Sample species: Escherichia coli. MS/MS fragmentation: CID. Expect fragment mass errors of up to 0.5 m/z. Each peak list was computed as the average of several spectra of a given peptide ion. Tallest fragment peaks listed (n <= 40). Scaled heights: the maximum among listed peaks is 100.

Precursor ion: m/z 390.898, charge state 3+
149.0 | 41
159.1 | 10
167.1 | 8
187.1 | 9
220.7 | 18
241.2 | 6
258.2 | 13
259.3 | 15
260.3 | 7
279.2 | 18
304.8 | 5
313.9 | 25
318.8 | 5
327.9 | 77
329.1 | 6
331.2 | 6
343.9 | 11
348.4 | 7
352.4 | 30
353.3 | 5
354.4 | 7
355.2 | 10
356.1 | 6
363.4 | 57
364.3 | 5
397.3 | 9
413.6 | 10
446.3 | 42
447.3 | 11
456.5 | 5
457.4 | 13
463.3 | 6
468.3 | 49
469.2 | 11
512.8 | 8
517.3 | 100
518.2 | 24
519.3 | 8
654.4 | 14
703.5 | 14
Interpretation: TRPLWAWLK - 99%
PTMs: none
Chemical formula: C58H87N15O11
Calculated mass: 1169.6709 Da
Matched intensity: 71%
From protein: UPF0761 membrane protein YihY (yihY, P0A8K8)
Position in protein: 13-21
Order taken from the database: T1-R2
Fragment assignments:
| m/z | ion |
|---|---|
| 446.3 | y3 +WLK |
| 517.3 | y4 +A |
| 259.3 | y4²⁺ |
| 703.5 | y5 +W |
| 352.4 | y5²⁺ |
| 457.4 | y7²⁺ +PL |
| 258.2 | b2 +TR |
| 355.2 | b3 +P |
| 468.3 | b4 +L |
| 654.4 | b5 +W |
| 327.9 | b5²⁺ |
| 363.4 | b6²⁺ +A |
| 456.5 | b7²⁺ +W |
| 512.8 | b8²⁺ +L |
| 241.2 | b2-NH3 |
| 318.8 | b5-H2O²⁺ |
| 354.4 | b6-H2O²⁺ |
| 159.1 | imm. W |
| 447.3 | y3 iso1 |
| 469.2 | b4 iso1 |
| 518.2 | y4 iso1 |